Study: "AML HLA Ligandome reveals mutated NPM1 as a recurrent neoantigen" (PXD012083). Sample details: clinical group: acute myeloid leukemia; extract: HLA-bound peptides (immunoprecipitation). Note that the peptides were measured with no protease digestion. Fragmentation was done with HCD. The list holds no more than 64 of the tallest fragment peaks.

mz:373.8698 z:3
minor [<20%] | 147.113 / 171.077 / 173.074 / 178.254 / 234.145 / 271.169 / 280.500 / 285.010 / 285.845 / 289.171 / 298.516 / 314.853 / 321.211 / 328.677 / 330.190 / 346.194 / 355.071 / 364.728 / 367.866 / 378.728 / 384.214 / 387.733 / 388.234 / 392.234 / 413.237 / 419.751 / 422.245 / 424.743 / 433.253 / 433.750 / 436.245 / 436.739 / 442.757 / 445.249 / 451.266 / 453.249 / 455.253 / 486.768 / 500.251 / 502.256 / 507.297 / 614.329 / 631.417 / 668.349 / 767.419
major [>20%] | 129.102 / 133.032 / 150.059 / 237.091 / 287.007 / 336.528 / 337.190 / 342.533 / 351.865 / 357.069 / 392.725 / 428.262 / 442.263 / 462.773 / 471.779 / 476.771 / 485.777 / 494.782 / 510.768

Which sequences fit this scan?
VDRERKVSM, probability 99%

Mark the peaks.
[(150.059, "y1+"), (237.091, "y2+"), (328.677, "b5++"), (367.866, "p-H2O+++"), (384.214, "b6-NH3++"), (392.725, "b6++"), (433.253, "b7-H2O++"), (433.750, "b7-NH3++"), (442.263, "b7++"), (453.249, "y7++"), (476.771, "b8-H2O++"), (485.777, "b8++"), (500.251, "b4+"), (502.256, "y8-NH3++"), (510.768, "y8++"), (767.419, "b6-NH3+")]

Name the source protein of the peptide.
Casein kinase I isoform epsilon (CSNK1E, P49674), residues 370 to 378.

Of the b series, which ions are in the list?
b4, b5, b6, b7 and b8.

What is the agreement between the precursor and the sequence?
By calculation the m/z is 373.8695, which means an error of +0.8 ppm.

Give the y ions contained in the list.
y1, y2, y7 and y8.